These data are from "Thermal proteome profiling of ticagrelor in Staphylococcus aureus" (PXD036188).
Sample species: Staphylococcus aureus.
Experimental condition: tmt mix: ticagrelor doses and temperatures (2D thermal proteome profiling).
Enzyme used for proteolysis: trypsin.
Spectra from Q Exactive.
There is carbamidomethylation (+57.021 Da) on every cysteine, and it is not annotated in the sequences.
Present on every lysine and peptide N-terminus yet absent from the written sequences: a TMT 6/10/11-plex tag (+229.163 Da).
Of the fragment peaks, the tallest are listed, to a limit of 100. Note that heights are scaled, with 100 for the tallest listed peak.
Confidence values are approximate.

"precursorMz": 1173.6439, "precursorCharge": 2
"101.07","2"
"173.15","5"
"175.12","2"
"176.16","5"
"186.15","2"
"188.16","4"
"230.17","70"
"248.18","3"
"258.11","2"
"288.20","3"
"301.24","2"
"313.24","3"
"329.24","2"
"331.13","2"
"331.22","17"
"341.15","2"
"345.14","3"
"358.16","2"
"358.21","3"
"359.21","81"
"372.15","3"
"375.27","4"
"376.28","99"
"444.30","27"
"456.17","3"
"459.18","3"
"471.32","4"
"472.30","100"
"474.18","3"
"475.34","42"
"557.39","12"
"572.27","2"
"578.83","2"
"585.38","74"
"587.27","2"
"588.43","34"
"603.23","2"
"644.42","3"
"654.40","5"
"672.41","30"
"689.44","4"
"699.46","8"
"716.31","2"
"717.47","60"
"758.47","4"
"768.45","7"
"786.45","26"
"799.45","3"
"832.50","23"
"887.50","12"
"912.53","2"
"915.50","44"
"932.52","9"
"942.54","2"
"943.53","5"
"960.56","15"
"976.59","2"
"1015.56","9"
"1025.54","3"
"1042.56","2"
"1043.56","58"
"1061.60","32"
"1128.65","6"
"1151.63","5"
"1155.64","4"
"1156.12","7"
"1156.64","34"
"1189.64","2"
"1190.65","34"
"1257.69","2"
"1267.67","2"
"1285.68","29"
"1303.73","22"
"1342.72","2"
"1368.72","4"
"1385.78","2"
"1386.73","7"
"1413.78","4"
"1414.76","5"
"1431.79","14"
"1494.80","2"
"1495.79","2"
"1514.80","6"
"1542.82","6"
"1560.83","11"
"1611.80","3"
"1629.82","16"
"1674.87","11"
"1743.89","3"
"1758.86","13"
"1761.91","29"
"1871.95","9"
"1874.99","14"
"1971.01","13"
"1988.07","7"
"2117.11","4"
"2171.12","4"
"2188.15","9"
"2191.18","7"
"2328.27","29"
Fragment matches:
m/z 376.28: y1 +K
m/z 475.34: y2 +V
m/z 588.43: y3 +L
m/z 717.47: y4 +E
m/z 832.50: y5 +D
m/z 960.56: y6 +Q
m/z 1061.60: y7 +T
m/z 1190.65: y8 +E
m/z 1303.73: y9 +I
m/z 1431.79: y10 +Q
m/z 1560.83: y11 +E
m/z 1674.87: y12 +N
m/z 1761.91: y13 +S
m/z 1874.99: y14 +I
m/z 1988.07: y15 +I
m/z 359.21: b1 +E
m/z 472.30: b2 +I
m/z 585.38: b3 +I
m/z 672.41: b4 +S
m/z 786.45: b5 +N
m/z 915.50: b6 +E
m/z 1043.56: b7 +Q
m/z 1156.64: b8 +I
m/z 1285.68: b9 +E
m/z 1386.73: b10 +T
m/z 1514.80: b11 +Q
m/z 1629.82: b12 +D
m/z 1758.86: b13 +E
m/z 1871.95: b14 +L
m/z 1971.01: b15 +V
m/z 699.46: y4-H2O
m/z 942.54: y6-H2O
m/z 943.53: y6-NH3
m/z 1413.78: y10-H2O
m/z 1414.76: y10-NH3
m/z 1542.82: y11-H2O
m/z 1743.89: y13-H2O
m/z 654.40: b4-H2O
m/z 768.45: b5-H2O
m/z 1025.54: b7-H2O
m/z 1267.67: b9-H2O
m/z 1368.72: b10-H2O
m/z 1611.80: b12-H2O
m/z 331.22: a1
m/z 444.30: a2
m/z 557.39: a3
m/z 644.42: a4
m/z 887.50: a6
m/z 1015.56: a7
m/z 1128.65: a8
m/z 1257.69: a9
m/z 258.11: internal EQ
m/z 331.13: internal SNE
m/z 345.14: internal TQD
m/z 358.16: internal DEL
m/z 372.15: internal NEQ
m/z 459.18: internal SNEQ
m/z 474.18: internal ETQD
m/z 101.07: imm Q
m/z 230.17: tag ion
Ranked matches: {"EIISNEQIETQDELVK": "99%"}
PTMs: only the fixed ones
Molecular formula: C96[13C]8H174N22[15N]2O36
Monoisotopic mass: 2345.2732 Da
Error: +0.0 ppm
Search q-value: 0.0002
Protein's organism: Staphylococcus aureus